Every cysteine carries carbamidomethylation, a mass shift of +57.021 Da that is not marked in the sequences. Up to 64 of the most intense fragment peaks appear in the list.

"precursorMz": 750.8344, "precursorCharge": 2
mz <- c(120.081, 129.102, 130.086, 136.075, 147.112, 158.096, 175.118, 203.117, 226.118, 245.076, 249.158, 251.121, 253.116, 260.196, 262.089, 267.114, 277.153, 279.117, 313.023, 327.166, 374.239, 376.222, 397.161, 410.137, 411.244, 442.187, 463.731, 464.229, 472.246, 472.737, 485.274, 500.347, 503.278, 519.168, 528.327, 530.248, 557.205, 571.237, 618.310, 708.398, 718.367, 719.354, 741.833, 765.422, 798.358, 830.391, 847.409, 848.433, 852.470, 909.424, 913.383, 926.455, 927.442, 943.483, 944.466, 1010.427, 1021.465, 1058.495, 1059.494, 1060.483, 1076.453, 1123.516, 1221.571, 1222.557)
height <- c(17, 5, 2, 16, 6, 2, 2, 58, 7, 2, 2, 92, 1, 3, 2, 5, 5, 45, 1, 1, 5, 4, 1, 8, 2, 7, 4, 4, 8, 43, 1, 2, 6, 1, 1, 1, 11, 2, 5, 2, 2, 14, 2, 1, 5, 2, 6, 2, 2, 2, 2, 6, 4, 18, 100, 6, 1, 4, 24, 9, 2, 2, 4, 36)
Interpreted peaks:
mz,ion
147.11,y1
260.20,y2
374.24,y3
503.28,y4
618.31,y5
719.35,y6
847.41,y7
944.47,y8
472.74,y8²⁺
1059.49,y9
530.25,y9²⁺
1222.56,y10
279.12,b2
557.21,b4
129.10,y1-H2O
130.09,y1-NH3
485.27,y4-H2O
830.39,y7-NH3
926.46,y8-H2O
927.44,y8-NH3
463.73,y8-H2O²⁺
251.12,a2
741.83,p-H2O²⁺
226.12,internal-PQ
245.08,internal-DQ(deam)
327.17,internal-PQT
410.14,internal-MYD
571.24,internal-PQTDQ(deam)
120.08,F immonium
136.08,Y immonium
464.23,y8-H2O²⁺+i
Sequences that fit:
  FMYDPQTDQ(deam)NIK, secure
Mods: deamidation on Q9
Monoisotopic mass: 1499.6602 Da
Error: -4.0 ppm
Explained intensity: 74%
Protein's organism: Homo sapiens
Measured neutral mass: 1499.654 Da
Order not fixed by the main ion series: F1-M2

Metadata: Species sampled: Homo sapiens. Digestion of the proteins employed trypsin. Tandem mass spectra were obtained by HCD.